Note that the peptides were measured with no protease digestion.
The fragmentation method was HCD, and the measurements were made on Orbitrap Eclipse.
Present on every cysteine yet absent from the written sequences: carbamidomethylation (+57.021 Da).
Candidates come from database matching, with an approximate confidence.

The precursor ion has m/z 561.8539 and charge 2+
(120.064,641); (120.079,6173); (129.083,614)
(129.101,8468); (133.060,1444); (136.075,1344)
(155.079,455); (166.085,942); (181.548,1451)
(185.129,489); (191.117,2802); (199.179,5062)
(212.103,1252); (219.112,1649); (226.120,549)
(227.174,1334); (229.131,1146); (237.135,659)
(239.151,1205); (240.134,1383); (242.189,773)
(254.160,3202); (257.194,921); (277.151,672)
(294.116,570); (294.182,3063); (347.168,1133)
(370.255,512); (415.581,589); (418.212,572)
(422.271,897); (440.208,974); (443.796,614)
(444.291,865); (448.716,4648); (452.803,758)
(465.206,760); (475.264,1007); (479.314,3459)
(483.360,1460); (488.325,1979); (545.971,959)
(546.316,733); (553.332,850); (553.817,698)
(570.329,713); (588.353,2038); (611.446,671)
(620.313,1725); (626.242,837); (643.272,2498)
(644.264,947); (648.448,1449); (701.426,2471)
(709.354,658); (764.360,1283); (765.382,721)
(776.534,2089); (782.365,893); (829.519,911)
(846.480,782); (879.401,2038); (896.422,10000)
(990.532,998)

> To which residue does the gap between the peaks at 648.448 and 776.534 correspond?
The gap amounts to 128.086; the matching residue is lysine (K) at residue mass 128.095.

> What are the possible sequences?
FAQKLLKKF, 0.99

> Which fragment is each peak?
imm F	120.079
y1	166.085
a2	191.117
b2	219.112
b4-H2O++	229.131
y2-NH3	277.151
y2	294.182
b3	347.168
y3	422.271
y7-NH3++	444.291
y7++	452.803
b4	475.264
b8++	479.314
KLLK internal	483.360
y8++	488.325
precursor-NH3++	553.332
b5-H2O	570.329
b5	588.353
y5	648.448
b6	701.426
y6	776.534
b7	829.519

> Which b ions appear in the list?
b2, b3, b4, b5, b6, b7 and b8.